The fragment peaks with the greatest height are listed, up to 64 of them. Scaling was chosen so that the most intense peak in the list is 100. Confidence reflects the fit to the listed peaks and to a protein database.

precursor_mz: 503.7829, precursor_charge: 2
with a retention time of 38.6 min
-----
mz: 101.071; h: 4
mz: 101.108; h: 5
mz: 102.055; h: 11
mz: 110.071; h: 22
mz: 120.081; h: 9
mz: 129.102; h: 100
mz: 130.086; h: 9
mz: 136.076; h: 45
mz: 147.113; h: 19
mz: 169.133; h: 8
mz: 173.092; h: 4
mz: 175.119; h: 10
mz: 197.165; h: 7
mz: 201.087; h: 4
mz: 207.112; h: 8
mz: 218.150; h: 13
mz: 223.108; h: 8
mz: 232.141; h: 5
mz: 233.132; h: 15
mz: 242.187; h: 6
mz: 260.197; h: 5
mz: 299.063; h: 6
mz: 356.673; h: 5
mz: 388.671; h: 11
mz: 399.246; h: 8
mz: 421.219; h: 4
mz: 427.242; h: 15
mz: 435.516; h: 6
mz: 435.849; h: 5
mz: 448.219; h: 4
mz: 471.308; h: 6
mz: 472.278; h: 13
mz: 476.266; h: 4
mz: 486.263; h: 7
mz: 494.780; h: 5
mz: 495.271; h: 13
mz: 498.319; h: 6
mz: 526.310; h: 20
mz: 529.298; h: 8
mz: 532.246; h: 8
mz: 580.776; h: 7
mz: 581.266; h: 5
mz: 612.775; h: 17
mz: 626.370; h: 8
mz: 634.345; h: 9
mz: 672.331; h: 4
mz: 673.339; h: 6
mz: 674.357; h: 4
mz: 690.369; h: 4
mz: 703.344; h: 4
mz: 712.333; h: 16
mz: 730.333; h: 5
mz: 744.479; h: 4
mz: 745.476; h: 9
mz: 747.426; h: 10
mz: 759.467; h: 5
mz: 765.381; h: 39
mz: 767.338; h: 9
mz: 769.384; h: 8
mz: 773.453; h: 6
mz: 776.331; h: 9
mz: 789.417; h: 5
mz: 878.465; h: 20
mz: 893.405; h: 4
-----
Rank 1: KIMSSLEAK - 99%
Mods: none; Calculated monoisotopic mass: 1005.5529 Da; Precursor error: -1.6 ppm; Share of listed intensity explained: 38%; Measured neutral mass: 1005.551 Da; Peptide ends: one end was not made by the enzyme; Order not shown by the fragments: S4-E7
Ions assigned:
147.113  y1
218.150  y2
634.345  y6
765.381  y7
878.465  y8
242.187  b2
789.417  b7
129.102  y1-H2O
130.086  y1-NH3
529.298  y5-H2O
101.108  a1
494.780  parent-H2O++
495.271  parent-NH3++
102.055  imm E

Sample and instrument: Protein digestion was performed with trypsin. Mass spectrometer: Orbitrap Exploris 480. Fragmentation method: HCD.